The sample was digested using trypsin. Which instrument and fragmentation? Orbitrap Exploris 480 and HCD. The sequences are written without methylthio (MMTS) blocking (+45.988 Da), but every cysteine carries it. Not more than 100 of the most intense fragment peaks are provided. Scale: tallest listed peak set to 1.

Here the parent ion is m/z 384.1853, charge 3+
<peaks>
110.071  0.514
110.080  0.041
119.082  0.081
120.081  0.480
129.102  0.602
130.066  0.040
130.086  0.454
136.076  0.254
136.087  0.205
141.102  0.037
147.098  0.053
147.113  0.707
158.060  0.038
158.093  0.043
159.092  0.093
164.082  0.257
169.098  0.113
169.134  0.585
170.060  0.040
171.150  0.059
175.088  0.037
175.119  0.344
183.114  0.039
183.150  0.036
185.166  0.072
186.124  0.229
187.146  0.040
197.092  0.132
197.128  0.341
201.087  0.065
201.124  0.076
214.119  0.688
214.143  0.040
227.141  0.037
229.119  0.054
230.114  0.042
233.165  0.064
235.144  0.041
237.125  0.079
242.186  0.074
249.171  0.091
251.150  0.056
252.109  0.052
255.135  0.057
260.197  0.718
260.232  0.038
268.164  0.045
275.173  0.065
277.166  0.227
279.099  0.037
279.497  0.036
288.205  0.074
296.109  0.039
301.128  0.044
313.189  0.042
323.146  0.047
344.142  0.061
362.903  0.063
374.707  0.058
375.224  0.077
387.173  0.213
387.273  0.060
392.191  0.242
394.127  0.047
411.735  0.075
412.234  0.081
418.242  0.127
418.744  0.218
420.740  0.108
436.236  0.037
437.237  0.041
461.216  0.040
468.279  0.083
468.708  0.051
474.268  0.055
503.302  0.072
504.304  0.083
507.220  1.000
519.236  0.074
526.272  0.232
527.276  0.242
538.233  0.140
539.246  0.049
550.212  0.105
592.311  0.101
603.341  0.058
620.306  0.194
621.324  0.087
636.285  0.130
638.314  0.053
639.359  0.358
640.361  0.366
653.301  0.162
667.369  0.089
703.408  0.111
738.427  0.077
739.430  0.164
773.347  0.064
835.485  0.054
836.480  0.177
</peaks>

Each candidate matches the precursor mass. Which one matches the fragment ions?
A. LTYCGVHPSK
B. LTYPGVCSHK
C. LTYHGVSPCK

The answer is C. The matched b and y ions number 5 for A, 5 for B and 7 for C.

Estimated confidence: 98%
What each peak is: 147.113 y1; 296.109 y2; 636.285 y6; 773.347 y7; 387.173 y7^2+; 468.708 y8^2+; 519.236 y9^2+; 129.102 y1-H2O; 130.086 y1-NH3; 197.128 b2-H2O; 187.146 a2; 110.071 Imm-H; 136.076 Imm-Y
Likely interfering peptide: VNVPVIGGHAGK (3+, m/z 383.22): 214.119 b2; 275.173 y3; 313.189 b3; 526.272 y6; 639.359 y7; 738.427 y8; 835.485 y9